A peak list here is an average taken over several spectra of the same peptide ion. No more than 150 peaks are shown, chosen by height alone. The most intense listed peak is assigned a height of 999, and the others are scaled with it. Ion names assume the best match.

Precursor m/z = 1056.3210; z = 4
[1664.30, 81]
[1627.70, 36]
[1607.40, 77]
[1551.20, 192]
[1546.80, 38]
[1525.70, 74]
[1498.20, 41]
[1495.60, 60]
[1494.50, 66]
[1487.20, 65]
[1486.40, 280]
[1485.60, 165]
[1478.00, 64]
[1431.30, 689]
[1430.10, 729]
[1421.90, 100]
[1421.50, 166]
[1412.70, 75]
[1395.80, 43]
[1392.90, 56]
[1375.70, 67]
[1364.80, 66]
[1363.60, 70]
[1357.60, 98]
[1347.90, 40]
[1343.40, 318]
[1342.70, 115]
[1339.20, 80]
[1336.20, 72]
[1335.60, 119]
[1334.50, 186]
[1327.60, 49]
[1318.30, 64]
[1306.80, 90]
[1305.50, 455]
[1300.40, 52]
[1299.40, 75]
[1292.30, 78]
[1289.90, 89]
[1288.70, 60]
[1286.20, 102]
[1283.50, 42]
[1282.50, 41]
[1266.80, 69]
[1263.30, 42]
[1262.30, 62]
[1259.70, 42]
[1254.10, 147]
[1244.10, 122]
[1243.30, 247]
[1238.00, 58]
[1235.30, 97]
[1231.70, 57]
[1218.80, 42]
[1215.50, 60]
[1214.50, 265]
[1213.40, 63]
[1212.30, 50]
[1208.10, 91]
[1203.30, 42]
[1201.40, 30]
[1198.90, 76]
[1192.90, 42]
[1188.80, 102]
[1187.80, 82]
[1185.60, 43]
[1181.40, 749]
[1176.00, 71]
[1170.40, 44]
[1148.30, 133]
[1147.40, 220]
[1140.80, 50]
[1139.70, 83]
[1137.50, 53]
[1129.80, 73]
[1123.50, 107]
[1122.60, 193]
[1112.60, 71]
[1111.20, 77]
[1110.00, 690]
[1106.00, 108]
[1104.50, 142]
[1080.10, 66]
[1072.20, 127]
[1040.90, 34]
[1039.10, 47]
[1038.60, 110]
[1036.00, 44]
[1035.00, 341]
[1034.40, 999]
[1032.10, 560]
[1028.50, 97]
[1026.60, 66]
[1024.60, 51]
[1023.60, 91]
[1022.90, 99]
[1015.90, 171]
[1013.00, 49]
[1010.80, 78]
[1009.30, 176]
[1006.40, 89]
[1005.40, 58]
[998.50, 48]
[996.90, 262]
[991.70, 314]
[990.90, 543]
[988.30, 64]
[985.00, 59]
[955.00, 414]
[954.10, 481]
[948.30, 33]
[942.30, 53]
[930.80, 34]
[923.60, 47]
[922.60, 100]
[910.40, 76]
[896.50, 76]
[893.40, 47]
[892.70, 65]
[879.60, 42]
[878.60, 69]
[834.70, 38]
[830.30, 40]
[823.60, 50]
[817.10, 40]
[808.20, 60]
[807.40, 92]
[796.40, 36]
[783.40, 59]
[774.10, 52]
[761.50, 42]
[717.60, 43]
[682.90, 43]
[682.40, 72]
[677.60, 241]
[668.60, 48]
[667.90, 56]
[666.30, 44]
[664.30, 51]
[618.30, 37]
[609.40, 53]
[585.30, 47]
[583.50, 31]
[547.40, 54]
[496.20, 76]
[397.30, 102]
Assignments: 496.20 = b5; 783.40 = b8; 807.40 = y6; 896.50 = b9; 922.60 = y7; 923.60 = y7 M+1; 954.10 = y24^3+; 1009.30 = b10; 1034.40 = y26^3+; 1104.50 = b11-H2O; 1122.60 = b11; 1123.50 = b11 M+1; 1147.40 = y29^3+; 1286.20 = y33^3+; 1334.50 = y10; 1335.60 = y10 M+1; 1339.20 = b25^2+; 1342.70 = y35^3+; 1363.60 = b13; 1430.10 = y24^2+; 1546.80 = y12; 1551.20 = y26^2+; 1664.30 = y28^2+
Matches:
1) VPLGESVTLLLIQPQCASDLDRVEVLVFQHDFLTWIK: very strong, 99%
Mods: none | Chemical formula: C195H309N47O55S | Bond coverage: 12 of 36 | Order not fixed by the main ion series: V1-P2, L3-G4, S6-T8, I12-Q13, P14-V25, L26-V27, F28-H30, F32-K37

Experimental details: Species: Rattus norvegicus. Precursor fragmentation: CID. Fragment masses are of low resolution, good to about 0.5 m/z.